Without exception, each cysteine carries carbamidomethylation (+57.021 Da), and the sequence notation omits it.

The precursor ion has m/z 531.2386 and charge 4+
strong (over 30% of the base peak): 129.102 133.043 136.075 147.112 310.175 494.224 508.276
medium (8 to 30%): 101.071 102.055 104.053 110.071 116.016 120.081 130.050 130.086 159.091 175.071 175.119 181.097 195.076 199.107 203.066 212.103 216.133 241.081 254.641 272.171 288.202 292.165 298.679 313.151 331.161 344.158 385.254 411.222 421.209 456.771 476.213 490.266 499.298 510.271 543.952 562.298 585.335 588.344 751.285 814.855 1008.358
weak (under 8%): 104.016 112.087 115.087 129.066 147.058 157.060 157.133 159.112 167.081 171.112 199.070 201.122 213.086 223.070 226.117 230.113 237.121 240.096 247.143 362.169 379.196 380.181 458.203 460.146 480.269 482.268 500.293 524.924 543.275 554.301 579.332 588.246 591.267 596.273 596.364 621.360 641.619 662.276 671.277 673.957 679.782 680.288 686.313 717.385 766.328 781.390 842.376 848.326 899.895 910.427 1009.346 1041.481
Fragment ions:
102.06	immonium E
104.05	immonium M
129.10	y1-H2O
130.09	y1-NH3
133.04	immonium C(cam)
136.08	immonium Y
147.11	y1
175.07	a2
203.07	b2
254.64	y4++
292.17	y2-H2O
310.18	y2
313.15	b3-H2O
331.16	b3
344.16	internal PTY-H2O
362.17	internal PTY
379.20	internal SKY
411.22	y3
460.15	internal PCSD
476.21	b4-H2O
490.27	y4-H2O
494.22	b4
508.28	y4
588.25	internal PCSDK
621.36	y5
662.28	b11-H2O++
671.28	b11++
686.31	y11++
751.29	b12++
766.33	y12++
781.39	y6
814.86	y13++
910.43	y7
1041.48	y8
Sequence: DSKYPCSDKMECLPTYK
Match confidence: 99%
Alternative assignments: none
Modified residues: only the fixed ones; Error: +1.7 ppm; Share of listed intensity explained: 53%; Bond coverage: 13 of 16; Organism: Homo sapiens; Residues whose order the peaks leave open: D1-S2, S7-K9

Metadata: The sample was prepared from Homo sapiens. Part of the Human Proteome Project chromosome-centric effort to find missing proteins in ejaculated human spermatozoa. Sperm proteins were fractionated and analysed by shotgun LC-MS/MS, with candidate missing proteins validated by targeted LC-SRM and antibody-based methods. Conditions of this sample: material: ejaculated spermatozoa. The digesting enzyme was trypsin. Frag. method: HCD.